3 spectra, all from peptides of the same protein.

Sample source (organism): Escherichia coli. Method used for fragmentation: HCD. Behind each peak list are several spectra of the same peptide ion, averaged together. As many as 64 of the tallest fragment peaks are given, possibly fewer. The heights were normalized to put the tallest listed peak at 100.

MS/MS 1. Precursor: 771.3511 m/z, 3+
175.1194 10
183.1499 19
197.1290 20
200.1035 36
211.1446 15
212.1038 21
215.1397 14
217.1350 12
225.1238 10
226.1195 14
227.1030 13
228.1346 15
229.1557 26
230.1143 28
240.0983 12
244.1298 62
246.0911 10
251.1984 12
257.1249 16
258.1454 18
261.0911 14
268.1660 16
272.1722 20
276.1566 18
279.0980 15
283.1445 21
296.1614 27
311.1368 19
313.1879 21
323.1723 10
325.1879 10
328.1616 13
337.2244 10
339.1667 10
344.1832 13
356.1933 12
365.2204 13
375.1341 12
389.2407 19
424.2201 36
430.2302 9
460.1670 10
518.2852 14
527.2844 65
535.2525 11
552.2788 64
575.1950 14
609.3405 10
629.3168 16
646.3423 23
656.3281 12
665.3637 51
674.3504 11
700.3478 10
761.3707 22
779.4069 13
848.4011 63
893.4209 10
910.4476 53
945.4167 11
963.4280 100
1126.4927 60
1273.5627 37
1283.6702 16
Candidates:
  Q[Gln->pyro-Glu]LAQQLNMEFYDSDQEIEK	near certain, 99%
Identified fragments: y2 276.1566, y3 389.2407, y4 518.2852, y5 646.3423, y6 761.3707, y7 848.4011, y8 963.4280, y9 1126.4927, y10 1273.5627, b2 225.1238, b3 296.1614, b4 424.2201, b5 552.2788, b6 665.3637, b7 779.4069, b8 910.4476, y2-18 258.1454, y5-17 629.3168, y8-18 945.4167, b5-17 535.2525, b8-17 893.4209, a2 197.1290, a3 268.1660, int(AQ) 200.1035, int(LN) 228.1346, int(NM) 246.0911, int(QQ) 257.1249, int(ME) 261.0911, int(YD) 279.0980, int(FY-28) 283.1445, int(FY) 311.1368, int(LAQ) 313.1879, int(AQQ) 328.1616, int(QLN) 356.1933, int(NME) 375.1341, int(SDQE) 460.1670

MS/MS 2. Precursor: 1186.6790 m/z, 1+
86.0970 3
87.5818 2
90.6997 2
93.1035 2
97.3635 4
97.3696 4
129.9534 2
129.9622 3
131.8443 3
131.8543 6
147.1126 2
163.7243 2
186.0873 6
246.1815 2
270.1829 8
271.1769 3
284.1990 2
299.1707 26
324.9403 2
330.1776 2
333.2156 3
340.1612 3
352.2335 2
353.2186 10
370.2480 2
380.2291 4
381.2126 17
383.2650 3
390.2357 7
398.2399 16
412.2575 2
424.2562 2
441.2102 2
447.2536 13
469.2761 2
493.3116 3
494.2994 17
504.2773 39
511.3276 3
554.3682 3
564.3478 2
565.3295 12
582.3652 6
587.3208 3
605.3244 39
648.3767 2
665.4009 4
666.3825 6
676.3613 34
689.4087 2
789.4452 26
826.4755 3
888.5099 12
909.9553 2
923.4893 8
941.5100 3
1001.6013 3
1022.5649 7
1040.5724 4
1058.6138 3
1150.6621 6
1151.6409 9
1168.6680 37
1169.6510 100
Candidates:
  QGIVLATGGGSVK	near certain, 99%
Identified fragments: y1 147.1126, y2 246.1815, y3 333.2156, y4 390.2357, y5 447.2536, y6 504.2773, y7 605.3244, y8 676.3613, y9 789.4452, y10 888.5099, y11 1001.6013, y12 1058.6138, b2 186.0873, b3 299.1707, b4 398.2399, b5 511.3276, b6 582.3652, b11 941.5100, b12 1040.5724, y7-18 587.3208, b6-18 564.3478, b6-17 565.3295, b7-18 665.4009, b7-17 666.3825, b11-18 923.4893, b12-18 1022.5649, a3 271.1769, a4 370.2480, a6 554.3682, precursor-18 1168.6680, precursor-17 1169.6510, int(GIV) 270.1829, int(VLA) 284.1990, int(GIVL) 383.2650, L/I immonium 86.0970

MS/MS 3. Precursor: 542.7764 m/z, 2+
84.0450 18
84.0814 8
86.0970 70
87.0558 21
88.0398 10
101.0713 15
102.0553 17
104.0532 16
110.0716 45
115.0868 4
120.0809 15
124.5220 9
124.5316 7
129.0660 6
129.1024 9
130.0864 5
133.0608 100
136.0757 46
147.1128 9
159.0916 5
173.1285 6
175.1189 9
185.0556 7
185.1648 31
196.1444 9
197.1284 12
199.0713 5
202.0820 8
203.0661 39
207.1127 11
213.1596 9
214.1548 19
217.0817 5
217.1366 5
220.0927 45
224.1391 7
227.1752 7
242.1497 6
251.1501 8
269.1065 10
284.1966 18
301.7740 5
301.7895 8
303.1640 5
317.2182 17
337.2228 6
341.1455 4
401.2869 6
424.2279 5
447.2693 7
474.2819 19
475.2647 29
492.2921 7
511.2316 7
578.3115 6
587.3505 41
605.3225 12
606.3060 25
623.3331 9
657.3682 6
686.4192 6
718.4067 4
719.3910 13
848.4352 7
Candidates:
  QIIHMLESN	near certain, 99%
Identified fragments: y1 133.0608, y2 220.0927, b2 242.1497, b4 492.2921, b5 623.3331, y2-18 202.0820, y2-17 203.0661, b2-18 224.1391, b3-18 337.2228, b4-18 474.2819, b4-17 475.2647, b5-18 605.3225, b5-17 606.3060, b5-18^2 303.1640, b6-18 718.4067, b6-17 719.3910, b7-17 848.4352, b7-18^2 424.2279, a1 101.0713, a2 214.1548, int(ES-18) 199.0713, int(ES) 217.0817, int(II) 227.1752, int(IH) 251.1501, int(HM) 269.1065, int(HMLE) 511.2316, E-18 immonium 84.0450, L/I immonium 86.0970, N immonium 87.0558, E immonium 102.0553, M immonium 104.0532, H immonium 110.0716

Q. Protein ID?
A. Shikimate kinase 1 (aroK, P0A6D7).

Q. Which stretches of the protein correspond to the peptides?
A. QLAQQLNMEFYDSDQEIEK (23-41), QGIVLATGGGSVK (74-86), QIIHMLESN (165-173).

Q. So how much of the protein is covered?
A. Sequence coverage: 41/173 residues, 24%.